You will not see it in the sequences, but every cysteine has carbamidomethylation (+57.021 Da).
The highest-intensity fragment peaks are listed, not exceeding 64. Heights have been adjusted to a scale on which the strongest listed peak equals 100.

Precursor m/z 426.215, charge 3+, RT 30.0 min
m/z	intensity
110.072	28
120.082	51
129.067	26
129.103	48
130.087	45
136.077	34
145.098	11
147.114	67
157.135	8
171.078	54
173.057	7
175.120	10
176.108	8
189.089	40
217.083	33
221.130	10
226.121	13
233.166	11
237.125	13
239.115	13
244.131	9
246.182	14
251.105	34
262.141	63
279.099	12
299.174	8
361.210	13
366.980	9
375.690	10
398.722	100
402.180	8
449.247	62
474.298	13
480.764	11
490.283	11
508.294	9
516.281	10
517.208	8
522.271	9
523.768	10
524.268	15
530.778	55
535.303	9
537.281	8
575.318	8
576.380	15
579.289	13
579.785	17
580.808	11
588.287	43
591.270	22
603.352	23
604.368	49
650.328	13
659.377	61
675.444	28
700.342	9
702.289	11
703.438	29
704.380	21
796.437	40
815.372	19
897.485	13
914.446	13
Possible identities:
  TDYTHANLVDK (0.99)
Modified residues: none
Molecular formula: C55H85N15O20
Theoretical neutral mass: 1275.6095 Da
Bonds covered: 9 of 10
Source protein: LRP2-binding protein (LRP2BP, Q9P2M1)
Protein's organism: Homo sapiens
Observed mass: 1275.623 Da
Order not shown by the fragments: A6-N7
Matched peaks:
147.114	y1
262.141	y2
361.210	y3
474.298	y4
659.377	y6
796.437	y7
398.722	y7++
897.485	y8
449.247	y8++
530.778	y9++
588.287	y10++
217.083	b2
129.103	y1-H2O
130.087	y1-NH3
244.131	y2-H2O
579.289	y10-H2O++
579.785	y10-NH3++
189.089	a2
239.115	internal-TH
251.105	internal-DY-CO
279.099	internal-DY
299.174	internal-ANL
402.180	internal-YTH
517.208	internal-DYTH
110.072	H immonium
136.077	Y immonium

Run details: The analysed material came from Homo sapiens. enzyme=trypsin. Fragmentation method: HCD.